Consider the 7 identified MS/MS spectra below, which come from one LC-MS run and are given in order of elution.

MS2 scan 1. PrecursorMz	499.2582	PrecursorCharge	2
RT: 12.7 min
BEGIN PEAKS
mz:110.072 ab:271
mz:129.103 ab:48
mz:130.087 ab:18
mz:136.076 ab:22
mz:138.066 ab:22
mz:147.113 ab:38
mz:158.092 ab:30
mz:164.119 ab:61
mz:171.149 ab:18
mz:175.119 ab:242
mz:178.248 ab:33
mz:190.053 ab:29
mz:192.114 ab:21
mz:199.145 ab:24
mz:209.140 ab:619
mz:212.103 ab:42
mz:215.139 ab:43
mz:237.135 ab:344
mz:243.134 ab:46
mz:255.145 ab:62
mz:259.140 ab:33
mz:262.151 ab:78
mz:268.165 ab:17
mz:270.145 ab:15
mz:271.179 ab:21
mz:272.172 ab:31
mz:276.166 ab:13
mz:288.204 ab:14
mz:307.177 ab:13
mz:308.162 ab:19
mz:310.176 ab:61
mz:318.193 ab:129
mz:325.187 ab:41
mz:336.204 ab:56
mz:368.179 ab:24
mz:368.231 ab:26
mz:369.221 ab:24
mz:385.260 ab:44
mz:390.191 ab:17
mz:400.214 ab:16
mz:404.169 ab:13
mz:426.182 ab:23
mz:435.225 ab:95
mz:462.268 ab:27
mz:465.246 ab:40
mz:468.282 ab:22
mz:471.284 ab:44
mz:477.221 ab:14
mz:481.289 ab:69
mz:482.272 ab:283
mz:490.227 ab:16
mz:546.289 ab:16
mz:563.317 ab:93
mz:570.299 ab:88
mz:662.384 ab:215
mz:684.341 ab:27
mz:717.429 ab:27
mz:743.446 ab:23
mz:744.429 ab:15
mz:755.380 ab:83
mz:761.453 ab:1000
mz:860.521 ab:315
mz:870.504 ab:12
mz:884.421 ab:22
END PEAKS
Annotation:
* 158.092 = y1-NH3
* 175.119 = y1
* 215.139 = a2
* 243.134 = b2
* 255.145 = y2-NH3
* 272.172 = y2
* 570.299 = y5
* 684.341 = y6
* 755.380 = y7
* 884.421 = y8
Matches:
1) IEANPSNPR (90%)
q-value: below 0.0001
Probably mixed in: HVVVTSVTR, 2+, precursor 499.29. Ions: b2 237.135, y2 276.166, b3 336.204, y4 462.268, y5 563.317, y6 662.384, y7 761.453, y8 860.521

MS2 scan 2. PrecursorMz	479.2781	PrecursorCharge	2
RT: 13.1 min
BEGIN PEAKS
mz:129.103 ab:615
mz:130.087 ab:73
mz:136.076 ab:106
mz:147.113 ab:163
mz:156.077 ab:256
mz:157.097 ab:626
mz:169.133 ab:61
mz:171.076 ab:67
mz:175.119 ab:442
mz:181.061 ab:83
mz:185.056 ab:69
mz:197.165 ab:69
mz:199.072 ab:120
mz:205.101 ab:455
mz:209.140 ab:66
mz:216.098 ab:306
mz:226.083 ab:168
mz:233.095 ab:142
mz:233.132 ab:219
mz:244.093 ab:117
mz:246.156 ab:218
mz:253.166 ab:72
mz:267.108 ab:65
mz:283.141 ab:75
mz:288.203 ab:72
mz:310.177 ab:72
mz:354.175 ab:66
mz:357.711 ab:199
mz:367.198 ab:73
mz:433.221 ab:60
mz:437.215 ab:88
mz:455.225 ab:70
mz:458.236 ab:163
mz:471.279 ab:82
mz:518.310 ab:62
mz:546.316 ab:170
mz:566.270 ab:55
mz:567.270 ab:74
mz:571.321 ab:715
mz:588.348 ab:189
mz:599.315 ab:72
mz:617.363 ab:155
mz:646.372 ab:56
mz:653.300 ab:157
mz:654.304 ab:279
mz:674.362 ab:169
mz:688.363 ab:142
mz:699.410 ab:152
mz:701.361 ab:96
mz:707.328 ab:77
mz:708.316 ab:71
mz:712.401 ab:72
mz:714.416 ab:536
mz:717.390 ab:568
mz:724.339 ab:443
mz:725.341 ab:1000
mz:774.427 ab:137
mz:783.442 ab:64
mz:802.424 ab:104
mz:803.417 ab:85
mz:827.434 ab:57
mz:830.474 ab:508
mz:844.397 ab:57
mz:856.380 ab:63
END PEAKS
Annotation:
* 175.119 = y1
* 246.156 = y2
* 253.166 = b2-NH3
* 571.321 = a5
* 599.315 = b5
* 688.363 = y6
* 712.401 = b6
* 783.442 = b7
* 827.434 = y7-NH3
Matches:
1) IREEALAR (90%)
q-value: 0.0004

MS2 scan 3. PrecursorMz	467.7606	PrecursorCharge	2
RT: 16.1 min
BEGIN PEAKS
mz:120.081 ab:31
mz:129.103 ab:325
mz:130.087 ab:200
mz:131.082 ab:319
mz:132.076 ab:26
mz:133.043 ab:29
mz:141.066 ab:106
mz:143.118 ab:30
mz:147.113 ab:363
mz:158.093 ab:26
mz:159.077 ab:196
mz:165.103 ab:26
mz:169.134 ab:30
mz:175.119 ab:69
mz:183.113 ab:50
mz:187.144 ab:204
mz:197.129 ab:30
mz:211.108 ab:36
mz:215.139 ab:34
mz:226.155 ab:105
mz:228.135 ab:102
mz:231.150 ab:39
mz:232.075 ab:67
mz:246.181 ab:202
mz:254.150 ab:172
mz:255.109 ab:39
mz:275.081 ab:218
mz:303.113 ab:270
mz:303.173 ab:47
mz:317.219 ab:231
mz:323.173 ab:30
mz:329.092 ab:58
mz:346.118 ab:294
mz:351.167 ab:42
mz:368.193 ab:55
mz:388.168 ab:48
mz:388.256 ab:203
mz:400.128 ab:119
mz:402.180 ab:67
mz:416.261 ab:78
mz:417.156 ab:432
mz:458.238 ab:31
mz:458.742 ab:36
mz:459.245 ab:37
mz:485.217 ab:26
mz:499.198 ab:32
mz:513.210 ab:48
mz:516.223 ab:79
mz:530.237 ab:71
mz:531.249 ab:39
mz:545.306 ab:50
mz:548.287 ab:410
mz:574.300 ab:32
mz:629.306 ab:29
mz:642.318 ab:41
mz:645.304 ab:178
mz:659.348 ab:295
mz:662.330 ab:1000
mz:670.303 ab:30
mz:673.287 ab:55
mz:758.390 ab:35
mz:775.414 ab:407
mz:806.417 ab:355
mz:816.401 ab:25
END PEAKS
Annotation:
* 120.081 = F immonium
* 158.093 = y1-NH3
* 175.119 = y1
* 416.261 = y4
* 459.245 = parent-NH3(2+)
* 545.306 = y5
* 642.318 = y6-NH3
* 659.348 = y6
* 806.417 = y7
Matches:
1) KFNELGAR (90%)
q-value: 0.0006
Probably mixed in: GTLNC[Carbamidomethyl]AAVK, 2+, precursor 467.24. Ions: y1 147.113, b2 159.077, y2 246.181, y3 317.219, y4 388.256, y5 548.287, y6 662.330, y7 775.414

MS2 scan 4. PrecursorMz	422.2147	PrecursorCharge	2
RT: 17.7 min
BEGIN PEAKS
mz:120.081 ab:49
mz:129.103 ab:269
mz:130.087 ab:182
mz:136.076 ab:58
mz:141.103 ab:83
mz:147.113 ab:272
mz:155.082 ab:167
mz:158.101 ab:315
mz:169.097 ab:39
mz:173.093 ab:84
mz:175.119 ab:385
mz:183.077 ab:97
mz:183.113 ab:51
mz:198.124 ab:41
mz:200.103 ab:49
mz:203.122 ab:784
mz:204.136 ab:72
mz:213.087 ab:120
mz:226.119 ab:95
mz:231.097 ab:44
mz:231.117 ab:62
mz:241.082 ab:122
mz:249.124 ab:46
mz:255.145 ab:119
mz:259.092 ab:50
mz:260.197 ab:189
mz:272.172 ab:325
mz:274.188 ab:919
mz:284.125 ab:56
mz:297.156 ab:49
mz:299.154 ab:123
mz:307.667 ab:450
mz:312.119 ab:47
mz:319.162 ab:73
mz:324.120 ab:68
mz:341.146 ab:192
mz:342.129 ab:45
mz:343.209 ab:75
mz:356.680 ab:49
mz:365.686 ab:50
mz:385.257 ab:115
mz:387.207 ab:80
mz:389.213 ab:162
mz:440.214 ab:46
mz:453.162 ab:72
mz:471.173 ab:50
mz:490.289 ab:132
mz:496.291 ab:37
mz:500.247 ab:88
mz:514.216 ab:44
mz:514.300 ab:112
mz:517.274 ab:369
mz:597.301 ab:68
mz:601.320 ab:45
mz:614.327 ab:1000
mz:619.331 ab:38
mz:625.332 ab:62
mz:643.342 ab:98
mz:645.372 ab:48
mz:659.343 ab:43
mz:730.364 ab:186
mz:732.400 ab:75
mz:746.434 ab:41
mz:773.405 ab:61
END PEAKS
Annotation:
* 173.093 = a2
* 175.119 = y1
* 183.077 = b2-H2O
* 255.145 = y2-NH3
* 272.172 = y2
* 312.119 = b3-H2O
* 385.257 = y3
* 496.291 = y4-H2O
* 514.300 = y4
* 625.332 = y5-H2O
* 643.342 = y5
Matches:
1) EAEEIPR (99%)
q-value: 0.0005

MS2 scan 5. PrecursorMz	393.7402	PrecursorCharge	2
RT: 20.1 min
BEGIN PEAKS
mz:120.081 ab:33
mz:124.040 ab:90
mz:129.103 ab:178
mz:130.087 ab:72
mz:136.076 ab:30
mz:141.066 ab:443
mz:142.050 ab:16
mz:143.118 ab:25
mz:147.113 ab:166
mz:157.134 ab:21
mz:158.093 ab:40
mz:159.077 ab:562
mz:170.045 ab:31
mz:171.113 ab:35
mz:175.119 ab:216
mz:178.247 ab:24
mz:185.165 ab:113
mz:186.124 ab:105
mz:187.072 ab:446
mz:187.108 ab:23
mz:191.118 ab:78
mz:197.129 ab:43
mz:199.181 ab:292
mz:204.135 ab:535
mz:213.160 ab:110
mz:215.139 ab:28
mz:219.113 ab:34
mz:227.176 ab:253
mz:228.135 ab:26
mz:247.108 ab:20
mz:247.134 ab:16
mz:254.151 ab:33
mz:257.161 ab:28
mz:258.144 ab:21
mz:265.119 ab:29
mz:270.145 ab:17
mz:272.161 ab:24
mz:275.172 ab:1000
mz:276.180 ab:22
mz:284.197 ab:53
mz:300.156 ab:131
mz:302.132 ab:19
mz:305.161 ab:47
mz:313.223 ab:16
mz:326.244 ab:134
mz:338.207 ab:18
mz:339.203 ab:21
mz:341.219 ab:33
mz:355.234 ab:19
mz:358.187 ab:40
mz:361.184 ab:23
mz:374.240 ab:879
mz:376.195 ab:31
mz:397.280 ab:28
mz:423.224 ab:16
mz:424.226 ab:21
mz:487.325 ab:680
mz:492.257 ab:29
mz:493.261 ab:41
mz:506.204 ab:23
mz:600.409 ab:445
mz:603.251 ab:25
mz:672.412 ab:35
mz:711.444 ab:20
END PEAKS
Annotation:
* 129.103 = y1-H2O
* 130.087 = y1-NH3
* 143.118 = internal-VA-CO
* 147.113 = y1
* 159.077 = a2
* 171.113 = internal-VA
* 185.165 = internal-IV-CO
* 186.124 = y2-H2O
* 187.072 = b2
* 187.108 = y2-NH3
* 199.181 = internal-II-CO
* 204.135 = y2
* 213.160 = internal-IV
* 227.176 = internal-II
* 228.135 = internal-VAG
* 257.161 = y3-H2O
* 258.144 = y3-NH3
* 272.161 = a3
* 275.172 = y3
* 284.197 = internal-IVA
* 300.156 = b3
* 326.244 = internal-IIV
* 341.219 = internal-IVAG
* 374.240 = y4
* 397.280 = internal-IIVA
* 487.325 = y5
* 600.409 = y6
* 711.444 = y7-H2O
Matches:
1) GEIIVAGK (99%)
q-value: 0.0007

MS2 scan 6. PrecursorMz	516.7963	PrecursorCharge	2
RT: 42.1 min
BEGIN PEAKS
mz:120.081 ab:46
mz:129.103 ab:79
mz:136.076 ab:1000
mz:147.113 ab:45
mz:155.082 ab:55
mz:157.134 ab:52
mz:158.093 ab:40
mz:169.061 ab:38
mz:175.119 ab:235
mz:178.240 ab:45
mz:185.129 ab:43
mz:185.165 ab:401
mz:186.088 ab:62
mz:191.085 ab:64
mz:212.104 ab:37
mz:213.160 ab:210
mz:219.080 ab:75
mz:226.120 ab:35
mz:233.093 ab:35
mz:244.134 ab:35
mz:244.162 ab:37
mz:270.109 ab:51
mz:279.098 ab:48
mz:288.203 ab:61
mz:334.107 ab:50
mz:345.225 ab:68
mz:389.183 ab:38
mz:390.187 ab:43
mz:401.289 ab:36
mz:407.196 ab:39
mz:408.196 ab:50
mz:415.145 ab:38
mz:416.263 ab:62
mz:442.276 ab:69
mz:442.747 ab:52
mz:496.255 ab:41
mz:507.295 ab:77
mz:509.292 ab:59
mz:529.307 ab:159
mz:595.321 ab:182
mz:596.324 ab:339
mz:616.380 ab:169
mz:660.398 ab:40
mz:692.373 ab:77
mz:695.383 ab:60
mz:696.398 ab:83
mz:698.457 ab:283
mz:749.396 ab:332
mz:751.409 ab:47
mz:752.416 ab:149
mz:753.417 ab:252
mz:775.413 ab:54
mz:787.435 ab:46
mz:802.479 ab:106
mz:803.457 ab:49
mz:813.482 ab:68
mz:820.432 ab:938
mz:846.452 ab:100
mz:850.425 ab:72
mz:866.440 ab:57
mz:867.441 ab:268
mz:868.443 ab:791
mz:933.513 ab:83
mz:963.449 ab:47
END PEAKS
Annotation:
* 136.076 = Y immonium
* 155.082 = internal-GP
* 157.134 = internal-LA-CO
* 158.093 = y1-NH3
* 175.119 = y1
* 185.129 = internal-LA
* 185.165 = a2
* 213.160 = b2
* 288.203 = y2
* 442.276 = y4
* 529.307 = y5
* 692.373 = y6
* 749.396 = y7
* 820.432 = y8
* 933.513 = y9
Matches:
1) VLAGYSGPLR (99%)
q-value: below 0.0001
Probably mixed in: YDGVSYGLR, 2+, precursor 515.25. Ions: b2 279.098, y3 345.225, y5 595.321, y7 751.409, y8 866.440

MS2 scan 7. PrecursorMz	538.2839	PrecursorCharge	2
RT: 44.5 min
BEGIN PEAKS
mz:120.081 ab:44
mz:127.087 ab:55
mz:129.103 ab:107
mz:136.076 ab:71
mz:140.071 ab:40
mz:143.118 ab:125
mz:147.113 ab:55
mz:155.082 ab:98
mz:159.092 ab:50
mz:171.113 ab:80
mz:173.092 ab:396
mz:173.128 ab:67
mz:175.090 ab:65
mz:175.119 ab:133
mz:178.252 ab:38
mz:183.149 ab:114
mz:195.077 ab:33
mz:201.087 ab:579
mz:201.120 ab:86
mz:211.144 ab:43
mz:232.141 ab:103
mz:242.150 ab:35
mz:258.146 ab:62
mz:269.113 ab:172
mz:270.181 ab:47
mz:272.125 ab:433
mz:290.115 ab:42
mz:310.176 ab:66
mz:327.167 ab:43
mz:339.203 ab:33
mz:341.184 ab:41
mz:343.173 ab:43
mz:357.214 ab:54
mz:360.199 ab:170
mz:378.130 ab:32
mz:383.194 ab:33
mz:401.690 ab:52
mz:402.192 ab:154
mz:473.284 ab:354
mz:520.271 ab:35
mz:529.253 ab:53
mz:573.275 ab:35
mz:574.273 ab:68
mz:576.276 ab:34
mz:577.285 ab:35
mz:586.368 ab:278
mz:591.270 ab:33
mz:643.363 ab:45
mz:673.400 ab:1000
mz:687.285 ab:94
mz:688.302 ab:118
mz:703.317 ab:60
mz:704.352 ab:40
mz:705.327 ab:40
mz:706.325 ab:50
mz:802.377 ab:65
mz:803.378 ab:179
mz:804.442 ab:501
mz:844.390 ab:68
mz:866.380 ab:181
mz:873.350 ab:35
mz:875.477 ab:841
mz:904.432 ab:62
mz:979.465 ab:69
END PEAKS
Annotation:
* 173.092 = a2
* 175.119 = y1
* 201.087 = b2
* 232.141 = y2
* 242.150 = internal-IQ
* 272.125 = b3
* 290.115 = internal-AMS
* 343.173 = y3-NH3
* 360.199 = y3
* 473.284 = y4
* 586.368 = y5
* 673.400 = y6
* 804.442 = y7
* 875.477 = y8
Matches:
1) AEAMSLIQGR (99%)
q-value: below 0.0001 | Protein: GTP cyclohydrolase 1 (folE, Q2RLE7)

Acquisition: Source species: Moorella thermoacetica ATCC 39073. Digest: trypsin. Spectra were recorded on Orbitrap Fusion Lumos using HCD fragmentation.